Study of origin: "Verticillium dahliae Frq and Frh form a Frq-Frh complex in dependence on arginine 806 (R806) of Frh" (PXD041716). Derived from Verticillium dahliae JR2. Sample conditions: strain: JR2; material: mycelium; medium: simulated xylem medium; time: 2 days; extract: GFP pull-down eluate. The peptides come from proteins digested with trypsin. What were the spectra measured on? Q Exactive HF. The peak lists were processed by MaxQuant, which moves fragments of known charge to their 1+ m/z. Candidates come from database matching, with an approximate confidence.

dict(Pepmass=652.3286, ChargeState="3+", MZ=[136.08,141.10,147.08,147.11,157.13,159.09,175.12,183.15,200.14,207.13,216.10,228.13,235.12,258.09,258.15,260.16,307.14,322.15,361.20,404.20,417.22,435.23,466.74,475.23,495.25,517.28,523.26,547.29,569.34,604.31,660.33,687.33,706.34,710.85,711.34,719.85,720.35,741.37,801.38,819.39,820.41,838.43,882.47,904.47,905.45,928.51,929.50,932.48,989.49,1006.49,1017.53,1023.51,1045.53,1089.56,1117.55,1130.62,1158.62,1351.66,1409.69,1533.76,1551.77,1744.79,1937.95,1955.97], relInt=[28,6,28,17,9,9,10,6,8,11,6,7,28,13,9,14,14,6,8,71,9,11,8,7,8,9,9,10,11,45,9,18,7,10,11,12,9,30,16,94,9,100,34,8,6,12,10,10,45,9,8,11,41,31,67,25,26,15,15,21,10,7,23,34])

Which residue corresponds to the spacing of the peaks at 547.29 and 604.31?
Gap: 57.02 | Match: glycine (G) | Residue mass: 57.02

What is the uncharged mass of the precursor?
1953.964 Da, i.e. (m/z − 1.00728) × 3.

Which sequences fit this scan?
RGFWGTNLGQPHSLPC(cam)K
Reliability: almost certain

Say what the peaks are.
147.11 (y1), 159.09 (W immonium), 200.14 (int(NL-CO)), 207.13 (int(PH-CO)), 216.10 (int(TN)), 228.13 (int(NL)), 235.12 (int(PH)), 258.09 (int(PC(cam))), 307.14 (y2), 322.15 (int(PHS)), 361.20 (b3), 404.20 (y3), 435.23 (int(PHSL)), 466.74 (b8 2+), 475.23 (y8-NH3 2+), 495.25 (b9 2+), 517.28 (y4), 547.29 (b4), 604.31 (b5), 687.33 (b6-H2O), 710.85 (b13-H2O 2+), 711.34 (b13-NH3 2+), 719.85 (b13 2+), 741.37 (y6), 801.38 (b7-H2O), 819.39 (b7), 820.41 (y7-H2O), 838.43 (y7), 904.47 (a8), 932.48 (b8), 989.49 (b9), 1006.49 (y9-NH3), 1023.51 (y9), 1089.56 (a10), 1117.55 (b10), 1351.66 (b12), 1533.76 (b14-H2O), 1551.77 (b14)

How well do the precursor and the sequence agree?
That is an error of +0.4 ppm, since the calculated m/z is 652.3283.

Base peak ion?
The m/z 838.43 peak is y7, meaning the last 7 residues (PHSLPCK), charge 1+.

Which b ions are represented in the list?
b3, b4, b5, b7, b8, b9, b10, b12, b13 and b14.

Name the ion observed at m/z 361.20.
m/z 361.20 = b3; the first 3 residues (RGF), charge 1+.